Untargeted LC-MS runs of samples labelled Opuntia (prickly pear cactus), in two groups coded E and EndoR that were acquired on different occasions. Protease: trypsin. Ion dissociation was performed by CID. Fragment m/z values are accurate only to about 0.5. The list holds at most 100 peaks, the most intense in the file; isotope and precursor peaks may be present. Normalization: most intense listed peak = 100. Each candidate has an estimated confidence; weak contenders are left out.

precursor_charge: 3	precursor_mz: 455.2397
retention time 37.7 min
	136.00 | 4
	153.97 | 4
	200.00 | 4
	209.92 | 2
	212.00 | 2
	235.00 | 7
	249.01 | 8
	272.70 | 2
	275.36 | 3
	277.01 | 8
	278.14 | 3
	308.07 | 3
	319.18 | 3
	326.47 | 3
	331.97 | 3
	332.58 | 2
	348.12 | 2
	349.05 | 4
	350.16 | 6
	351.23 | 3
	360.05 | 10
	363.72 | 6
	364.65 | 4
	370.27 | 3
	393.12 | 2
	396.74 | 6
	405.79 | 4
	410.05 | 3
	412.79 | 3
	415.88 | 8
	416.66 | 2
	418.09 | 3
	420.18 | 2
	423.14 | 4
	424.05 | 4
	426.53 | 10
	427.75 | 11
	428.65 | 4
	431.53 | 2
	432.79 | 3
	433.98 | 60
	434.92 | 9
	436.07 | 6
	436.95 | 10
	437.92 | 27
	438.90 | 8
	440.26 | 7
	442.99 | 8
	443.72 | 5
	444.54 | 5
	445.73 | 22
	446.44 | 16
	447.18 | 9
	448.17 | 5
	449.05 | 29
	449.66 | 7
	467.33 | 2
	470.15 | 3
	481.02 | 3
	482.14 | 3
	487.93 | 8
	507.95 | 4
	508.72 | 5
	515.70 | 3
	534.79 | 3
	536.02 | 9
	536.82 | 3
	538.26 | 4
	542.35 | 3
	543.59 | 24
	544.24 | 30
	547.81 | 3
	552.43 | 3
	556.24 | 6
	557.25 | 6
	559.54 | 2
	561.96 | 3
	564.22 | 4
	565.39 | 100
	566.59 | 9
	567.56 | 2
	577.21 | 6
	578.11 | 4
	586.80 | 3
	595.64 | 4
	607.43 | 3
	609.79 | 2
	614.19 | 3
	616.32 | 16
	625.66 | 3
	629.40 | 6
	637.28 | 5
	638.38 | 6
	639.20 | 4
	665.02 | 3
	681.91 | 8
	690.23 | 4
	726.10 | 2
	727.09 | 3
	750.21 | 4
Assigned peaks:
y3	423.14
y5	637.28
y11++	565.39
y12+++	426.53
b2	235.00
b4	349.05
b7	614.19
b11-H2O++ or b11-NH3++	544.24
immonium Y	136.00
Best hit: SM(ox)GGHGALTIYLK (99%)
Modifications: oxidation on M2; Molecular formula: C60H98N16O18S; Intensity explained: 23%; Cleavages seen: 6 of 12; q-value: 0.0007